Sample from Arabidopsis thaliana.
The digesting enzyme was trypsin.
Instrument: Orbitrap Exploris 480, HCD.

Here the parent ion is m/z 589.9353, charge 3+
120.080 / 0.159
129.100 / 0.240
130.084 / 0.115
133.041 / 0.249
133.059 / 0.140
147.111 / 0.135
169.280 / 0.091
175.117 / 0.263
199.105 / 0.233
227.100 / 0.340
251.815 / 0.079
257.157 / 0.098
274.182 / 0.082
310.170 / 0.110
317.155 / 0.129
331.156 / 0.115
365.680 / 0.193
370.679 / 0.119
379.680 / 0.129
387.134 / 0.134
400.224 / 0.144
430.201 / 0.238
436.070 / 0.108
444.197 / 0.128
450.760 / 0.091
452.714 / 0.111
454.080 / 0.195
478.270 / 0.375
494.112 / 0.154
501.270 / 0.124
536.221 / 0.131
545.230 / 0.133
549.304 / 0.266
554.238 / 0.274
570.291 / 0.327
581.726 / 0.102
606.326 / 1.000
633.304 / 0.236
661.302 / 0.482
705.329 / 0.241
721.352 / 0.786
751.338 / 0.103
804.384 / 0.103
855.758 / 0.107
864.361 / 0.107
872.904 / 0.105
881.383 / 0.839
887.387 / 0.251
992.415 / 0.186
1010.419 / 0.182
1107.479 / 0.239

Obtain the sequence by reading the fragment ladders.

From precursor m/z 589.9353 and charge 3+, the neutral mass comes to 1766.784 Da.

y-ion ladder, read starting at the C-terminus, from H2O plus a proton (19.018):
y1 175.117: +156.099 = R
y2 274.182: +99.065 = V
y4 478.270: +204.088 = a gap that could be F + G
y5 549.304: +71.034 = A
y6 606.326: +57.022 = G
y7 721.352: +115.026 = D
y8 881.383: +160.031 = C(+57.02)
y9 1010.419: +129.036 = E
y10 1107.479: +97.060 = P
Final y -> MH+: 660.31 = a stretch of undetermined residues

b series, N-terminal end first, starting from the mass of a proton (1.007):
b? 400.224: +399.217 = a stretch of undetermined residues
b? 501.270: +101.046 = T
b? 661.302: +160.032 = C(+57.02)
b? 887.387: +226.085 = a gap that could be E + P

Together the steps give [gap 399.217]TC[+57.0215]PEC[+57.0215]DGA[gap 204.088]VR, with each open stretch written as its mass.

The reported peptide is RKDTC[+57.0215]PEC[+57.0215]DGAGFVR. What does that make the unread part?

- RKD: calculated 399.223, observed 399.217
- GF: calculated 204.090, observed 204.088
Total: 1766.783 Da calculated, 1766.784 Da from the precursor.

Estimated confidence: 99%
Explained peaks: 175.117 [y1], 274.182 [y2], 478.270 [y4], 549.304 [y5], 606.326 [y6], 721.352 [y7], 881.383 [y8], 1010.419 [y9], 1107.479 [y10], 554.238 [y10²⁺], 400.224 [b3], 501.270 [b4], 661.302 [b5], 331.156 [b5²⁺], 379.680 [b6²⁺], 887.387 [b7], 444.197 [b7²⁺], 581.726 [b9²⁺], 257.157 [y2-NH3], 864.361 [y8-NH3], 992.415 [y9-H2O], 545.230 [y10-H2O²⁺], 370.679 [b6-H2O²⁺], 633.304 [a5], 199.105 [int. PE-CO], 227.100 [int. PE], 120.080 [imm. F], 133.041 [imm. C(cam)]